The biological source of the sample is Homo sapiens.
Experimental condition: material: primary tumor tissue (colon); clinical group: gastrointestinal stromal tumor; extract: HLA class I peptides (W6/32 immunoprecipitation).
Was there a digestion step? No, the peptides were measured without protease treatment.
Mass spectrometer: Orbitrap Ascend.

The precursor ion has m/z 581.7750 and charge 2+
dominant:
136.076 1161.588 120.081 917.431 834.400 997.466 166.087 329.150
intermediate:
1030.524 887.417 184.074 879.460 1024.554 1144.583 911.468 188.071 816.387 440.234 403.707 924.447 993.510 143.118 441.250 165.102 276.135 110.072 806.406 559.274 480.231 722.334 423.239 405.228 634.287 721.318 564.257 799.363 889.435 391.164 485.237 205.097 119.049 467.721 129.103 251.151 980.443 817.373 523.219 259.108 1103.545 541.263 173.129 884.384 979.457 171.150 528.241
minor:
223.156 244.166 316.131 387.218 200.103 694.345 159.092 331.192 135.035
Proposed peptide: FQDKDSLYF
How sure: 0.99
Close rivals: none in contention
Elemental formula: C55H75N11O17
Calculated monoisotopic mass: 1161.5342 Da
Mass error: +1.0 ppm
Explained intensity: 45%
Cleavages seen: 6 of 8
From protein: Serine/threonine-protein kinase LATS2 (LATS2, Q9NRM7)
Taxon: Homo sapiens
Neutral mass: 1161.535 Da
Residues the ladder does not order: F1-Q2, K4-D5
Matched peaks: 136.076 = imm. Y, 120.081 = imm. F, 834.400 = b7, 997.466 = b8, 166.087 = y1, 329.150 = y2, 887.417 = y7, 816.387 = b7-H2O, 276.135 = b2, 806.406 = a7, 634.287 = b5, 721.318 = b6, 391.164 = b3, 980.443 = b8-NH3, 817.373 = b7-NH3, 259.108 = b2-NH3, 979.457 = b8-H2O